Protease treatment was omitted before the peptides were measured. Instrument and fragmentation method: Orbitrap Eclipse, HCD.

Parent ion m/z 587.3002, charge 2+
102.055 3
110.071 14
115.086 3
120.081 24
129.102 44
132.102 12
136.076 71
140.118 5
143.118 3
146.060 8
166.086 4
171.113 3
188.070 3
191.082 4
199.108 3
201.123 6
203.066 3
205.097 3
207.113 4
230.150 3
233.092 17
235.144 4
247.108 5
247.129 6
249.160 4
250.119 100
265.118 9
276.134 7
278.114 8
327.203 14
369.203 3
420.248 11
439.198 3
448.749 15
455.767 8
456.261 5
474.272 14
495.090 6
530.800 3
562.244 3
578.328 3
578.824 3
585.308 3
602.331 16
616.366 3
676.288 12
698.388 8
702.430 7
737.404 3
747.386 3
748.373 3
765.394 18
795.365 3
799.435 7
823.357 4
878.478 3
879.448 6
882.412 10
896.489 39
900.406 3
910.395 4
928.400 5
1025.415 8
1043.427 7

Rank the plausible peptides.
{"NYPTKFQYL": "confident"}

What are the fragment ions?
immonium F 120.08, y1 132.10, immonium Y 136.08, internal-PT-CO 171.11, internal-PT 199.11, internal-TK 230.15, a2 250.12, internal-FQ 276.13, b2 278.11, internal-PTK 327.20, internal-FQY 439.20, y7++ 448.75, internal-PTKF 474.27, internal-PTKFQ 602.33, y5 698.39, internal-PTKFQY 765.39, y6 799.44, y7-H2O 878.48, y7 896.49

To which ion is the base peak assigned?
Assignment for m/z 250.119: a2, i.e. the first 2 residues (NY), charge 1+, minus CO.